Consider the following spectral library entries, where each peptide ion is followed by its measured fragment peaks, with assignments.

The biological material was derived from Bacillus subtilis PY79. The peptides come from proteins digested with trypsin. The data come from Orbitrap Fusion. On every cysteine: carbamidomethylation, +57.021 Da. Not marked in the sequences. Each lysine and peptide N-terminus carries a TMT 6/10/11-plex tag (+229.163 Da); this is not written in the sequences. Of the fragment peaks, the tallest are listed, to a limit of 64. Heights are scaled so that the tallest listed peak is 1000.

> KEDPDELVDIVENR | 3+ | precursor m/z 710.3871
    158.093 [18] = y1-NH3
    175.119 [49] = y1
    176.160 [23]
    178.231 [40]
    201.124 [17] = int. DI-CO
    213.087 [20] = int. DP
    229.119 [24] = int. DI
    230.171 [79] = cleaved tag
    255.109 [13]
    259.267 [460]
    272.136 [48] = y2-NH3
    280.221 [18]
    289.163 [110] = y2
    294.218 [13] = b1 2+
    328.187 [27] = int. LVD
    342.130 [27] = int. EDP
    358.740 [43] = b2 2+
    366.142 [13]
    376.276 [14]
    401.178 [11] = y3-NH3
    415.752 [30]
    418.205 [18] = y3
    429.303 [24]
    430.300 [11]
    455.215 [27] = int. PDEL
    457.230 [11] = int. DELV
    486.301 [12]
    517.274 [33] = y4
    521.792 [12]
    530.350 [12]
    558.347 [23]
    601.384 [17]
    613.333 [13] = y5-NH3
    630.359 [203] = y5
    656.348 [14]
    669.312 [38] = int. PDELVD
    673.368 [178]
    688.476 [51] = a2
    692.891 [20] = b8 2+
    728.364 [13] = y6-NH3
    733.481 [17]
    745.386 [93] = y6
    759.514 [148]
    806.948 [14] = b10 2+
    831.500 [1000] = b3
    844.456 [72] = y7
    885.452 [42]
    957.538 [44] = y8
    1043.578 [290] = b5
    1068.574 [23] = y9-H2O
    1086.581 [102] = y9
    1144.627 [83] = a6
    1172.626 [274] = b6
    1201.607 [20] = y10
    1257.713 [40] = a7
    1281.635 [14] = y11-NH3
    1285.708 [131] = b7
    1298.661 [317] = y11
    1341.668 [42]
    1413.686 [12] = y12
    1499.805 [330] = b9
    1953.007 [31]
    1971.022 [179]
    2128.151 [111]
Confidence in the match: 99%

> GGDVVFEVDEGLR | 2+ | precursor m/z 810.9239
    102.055 [29] = imm. E
    110.072 [25]
    115.087 [21]
    116.071 [20]
    120.081 [91] = imm. F
    136.076 [38]
    143.118 [31]
    158.093 [72] = y1-NH3
    175.119 [204] = y1
    176.160 [27]
    187.072 [23] = int. EG
    188.160 [42]
    215.103 [18] = int. DV
    230.171 [238] = cleaved tag
    245.077 [28] = int. DE
    248.182 [24]
    259.198 [19] = a1
    259.267 [1000]
    271.177 [33] = y2-NH3
    277.119 [49] = int. FE
    287.193 [39] = b1
    301.116 [19]
    302.099 [34] = int. DEG
    328.199 [34] = y3-NH3
    344.214 [19] = b2
    345.225 [186] = y3
    358.137 [20]
    376.277 [73]
    387.257 [45]
    401.272 [28]
    456.258 [35] = y4-H2O
    459.241 [472] = b3
    474.268 [380] = y4
    491.305 [18]
    530.314 [29] = a4
    558.310 [233] = b4
    572.270 [18] = y5-NH3
    589.295 [27] = y5
    601.344 [26]
    629.385 [57] = a5
    654.369 [20]
    657.379 [269] = b5
    688.364 [73] = y6
    776.452 [33] = a6
    804.448 [122] = b6
    817.409 [32] = y7
    894.407 [82]
    905.495 [35] = a7
    933.490 [143] = b7
    964.475 [42] = y8
    1007.490 [19]
    1032.559 [24] = b8
    1063.543 [36] = y9
    1136.535 [26]
    1147.586 [69] = b9
    1148.589 [71] = b9 isotope
    1162.612 [42] = y10
    1163.615 [153]
    1261.620 [18]
    1277.633 [44] = y11
    1334.658 [40] = y12
    1392.686 [51]
    1446.696 [88]
    1463.721 [386]
Confidence in the match: 99%